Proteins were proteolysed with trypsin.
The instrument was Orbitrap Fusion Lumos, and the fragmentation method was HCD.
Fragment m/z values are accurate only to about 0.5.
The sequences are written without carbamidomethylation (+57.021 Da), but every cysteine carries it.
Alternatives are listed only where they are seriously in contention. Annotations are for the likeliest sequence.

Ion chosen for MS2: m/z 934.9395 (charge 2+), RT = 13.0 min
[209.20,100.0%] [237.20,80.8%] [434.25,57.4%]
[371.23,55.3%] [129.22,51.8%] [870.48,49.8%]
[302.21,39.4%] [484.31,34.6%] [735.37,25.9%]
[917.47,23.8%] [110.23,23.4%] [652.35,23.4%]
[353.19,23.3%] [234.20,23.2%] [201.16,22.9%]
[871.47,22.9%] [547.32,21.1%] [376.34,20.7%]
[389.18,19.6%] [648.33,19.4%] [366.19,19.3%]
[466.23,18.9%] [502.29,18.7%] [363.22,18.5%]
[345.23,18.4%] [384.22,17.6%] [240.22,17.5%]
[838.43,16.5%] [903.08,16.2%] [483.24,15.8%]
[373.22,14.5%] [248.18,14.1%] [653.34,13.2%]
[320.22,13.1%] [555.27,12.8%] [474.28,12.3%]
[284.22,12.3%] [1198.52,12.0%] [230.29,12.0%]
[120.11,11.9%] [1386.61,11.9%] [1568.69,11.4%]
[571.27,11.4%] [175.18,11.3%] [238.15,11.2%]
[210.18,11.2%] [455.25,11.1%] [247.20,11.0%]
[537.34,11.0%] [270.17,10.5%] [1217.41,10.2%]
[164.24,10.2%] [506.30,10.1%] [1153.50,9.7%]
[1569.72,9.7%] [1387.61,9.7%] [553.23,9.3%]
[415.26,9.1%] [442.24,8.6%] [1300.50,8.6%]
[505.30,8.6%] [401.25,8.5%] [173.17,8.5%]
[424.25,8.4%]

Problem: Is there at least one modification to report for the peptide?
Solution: Yes. Modification entry: oxidation on M3.

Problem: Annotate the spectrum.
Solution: y2 = 248.18 | y3 = 376.34 | y4 = 505.30 | y5 = 652.35 | y7 = 838.43 | y10^2+ = 571.27 | y11 = 1198.52 | y13 = 1386.61 | b2 = 237.20 | b3 = 384.22 | b4 = 483.24 | b8^2+ = 415.26 | b12 = 1217.41 | y1-H2O = 129.22 | y2-H2O = 230.29 | b3-H2O = 366.19 | a2 = 209.20 | a4 = 455.25 | imm(F) = 120.11 | y13 isotope = 1387.61

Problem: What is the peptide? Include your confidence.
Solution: HVM(ox)VSTGTSDADFEKTK [confident]

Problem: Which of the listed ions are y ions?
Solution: y2, y3, y4, y5, y7, y10, y11 and y13.

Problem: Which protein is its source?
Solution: GMP reductase (guaC, Q8X984), residues 98 to 114.

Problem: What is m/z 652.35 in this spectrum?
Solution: Peak m/z 652.35 -> y5: the last 5 residues (FEKTK), charge 1+.

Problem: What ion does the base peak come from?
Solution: m/z 209.20 is a2: the first 2 residues (HV), charge 1+, minus CO.